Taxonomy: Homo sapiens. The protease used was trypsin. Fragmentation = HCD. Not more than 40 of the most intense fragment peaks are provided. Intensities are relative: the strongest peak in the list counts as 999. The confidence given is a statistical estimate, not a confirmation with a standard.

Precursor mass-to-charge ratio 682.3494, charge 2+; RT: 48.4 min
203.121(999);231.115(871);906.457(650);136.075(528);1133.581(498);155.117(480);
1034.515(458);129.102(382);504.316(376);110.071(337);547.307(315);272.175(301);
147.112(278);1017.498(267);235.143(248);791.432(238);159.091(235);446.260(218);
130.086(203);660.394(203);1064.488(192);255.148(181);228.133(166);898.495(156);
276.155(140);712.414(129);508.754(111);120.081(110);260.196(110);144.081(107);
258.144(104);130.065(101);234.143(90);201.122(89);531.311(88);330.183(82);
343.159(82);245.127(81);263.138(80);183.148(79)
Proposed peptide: VMVQDMLTGIEK (99%)
Mods: none
Theoretical neutral mass: 1362.6887 Da
Explained intensity: 60%
Precursor neutral mass: 1362.684 Da
Order not fixed by the main ion series: V1-M2, G9-I10
What each peak is: 129.10 = y(1)-H2O; 130.09 = y(1)-NH3; 147.11 = y(1); 203.12 = a(2); 228.13 = int. VQ; 231.12 = b(2); 258.14 = y(2)-H2O; 276.16 = y(2); 330.18 = b(3); 343.16 = int. VQD; 446.26 = y(4); 508.75 = y(9)-H2O²⁺; 547.31 = y(5); 660.39 = y(6); 791.43 = y(7); 906.46 = y(8); 1017.50 = y(9)-NH3; 1034.52 = y(9); 1133.58 = y(10)